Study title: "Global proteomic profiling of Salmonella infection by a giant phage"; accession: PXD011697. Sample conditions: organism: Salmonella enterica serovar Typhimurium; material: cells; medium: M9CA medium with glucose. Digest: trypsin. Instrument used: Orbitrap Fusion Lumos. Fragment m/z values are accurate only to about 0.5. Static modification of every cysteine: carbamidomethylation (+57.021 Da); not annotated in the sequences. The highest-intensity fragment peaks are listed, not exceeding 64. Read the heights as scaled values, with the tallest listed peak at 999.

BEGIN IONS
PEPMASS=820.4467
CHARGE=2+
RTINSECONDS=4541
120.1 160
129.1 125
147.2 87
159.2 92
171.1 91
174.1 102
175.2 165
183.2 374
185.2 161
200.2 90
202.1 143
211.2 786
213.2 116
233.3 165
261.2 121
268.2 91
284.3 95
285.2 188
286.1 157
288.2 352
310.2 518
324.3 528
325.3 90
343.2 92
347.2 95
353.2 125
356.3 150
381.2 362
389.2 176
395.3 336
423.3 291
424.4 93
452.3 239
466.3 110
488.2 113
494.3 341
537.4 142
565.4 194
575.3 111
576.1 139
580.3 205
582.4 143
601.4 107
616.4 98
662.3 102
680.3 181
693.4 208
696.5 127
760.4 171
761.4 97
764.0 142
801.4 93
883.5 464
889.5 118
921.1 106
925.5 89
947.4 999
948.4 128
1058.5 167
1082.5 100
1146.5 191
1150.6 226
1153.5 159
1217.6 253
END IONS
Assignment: LPLVAAQPGIWM(ox)AEK - secure, 99%
PTMs: oxidation on M12
Precursor mass error: -0.9 ppm
Intensity explained: 47%
Bonds covered: 10 of 14
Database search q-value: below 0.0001
Neutral mass: 1638.879 Da
Order not shown by the fragments: P8-I10, W11-M12, A13-E14
Annotated peaks: 129.1 is y1-H2O | 147.2 is y1 | 159.2 is imm W | 183.2 is a2 | 211.2 is b2 | 324.3 is b3 | 347.2 is y3 | 395.3 is a4 | 423.3 is b4 | 424.4 is b4 13C | 466.3 is a5 | 494.3 is b5 or y4 | 537.4 is a6 | 565.4 is b6 | 662.3 is y5-H2O | 680.3 is y5 | 693.4 is b7 | 764.0 is y14²⁺ | 947.4 is y8 | 948.4 is y8 13C | 1058.5 is y9-NH3 | 1146.5 is y10 | 1217.6 is y11